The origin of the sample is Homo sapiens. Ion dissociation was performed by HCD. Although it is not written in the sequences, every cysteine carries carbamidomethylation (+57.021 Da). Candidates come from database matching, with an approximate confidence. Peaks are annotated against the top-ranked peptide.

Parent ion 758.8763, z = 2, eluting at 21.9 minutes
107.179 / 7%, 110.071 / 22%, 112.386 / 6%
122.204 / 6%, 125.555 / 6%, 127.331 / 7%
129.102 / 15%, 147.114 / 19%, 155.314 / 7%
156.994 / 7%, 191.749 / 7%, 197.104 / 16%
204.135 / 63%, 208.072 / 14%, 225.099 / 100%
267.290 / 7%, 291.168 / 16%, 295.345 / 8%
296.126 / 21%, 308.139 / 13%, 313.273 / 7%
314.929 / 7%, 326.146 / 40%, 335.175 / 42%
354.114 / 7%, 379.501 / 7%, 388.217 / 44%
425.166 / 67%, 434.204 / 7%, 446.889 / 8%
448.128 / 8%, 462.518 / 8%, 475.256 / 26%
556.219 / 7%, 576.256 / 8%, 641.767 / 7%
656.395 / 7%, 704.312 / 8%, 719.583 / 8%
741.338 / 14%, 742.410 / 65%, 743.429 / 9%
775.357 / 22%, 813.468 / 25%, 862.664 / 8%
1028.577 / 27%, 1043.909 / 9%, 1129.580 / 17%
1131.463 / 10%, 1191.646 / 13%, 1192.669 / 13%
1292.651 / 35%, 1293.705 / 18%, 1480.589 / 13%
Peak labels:
y1	147.114
y2	204.135
y3	291.168
y4	388.217
y5	475.256
y8	742.410
y13	1292.651
b2	225.099
b3	326.146
b6	704.312
y1-H2O	129.102
b3-H2O	308.139
a2	197.104
imm. H	110.071
Proposed peptide: SHTYSQAPGLSPSGK
Match probability: 99%
Formula: C65H101N19O23
Calculated mass: 1515.7318 Da
Precursor mass error: +4.1 ppm
Share of listed intensity explained: 49%
Measured neutral mass: 1515.738 Da
Order not fixed by the main ion series: S1-H2, Y4-Q6, P8-L10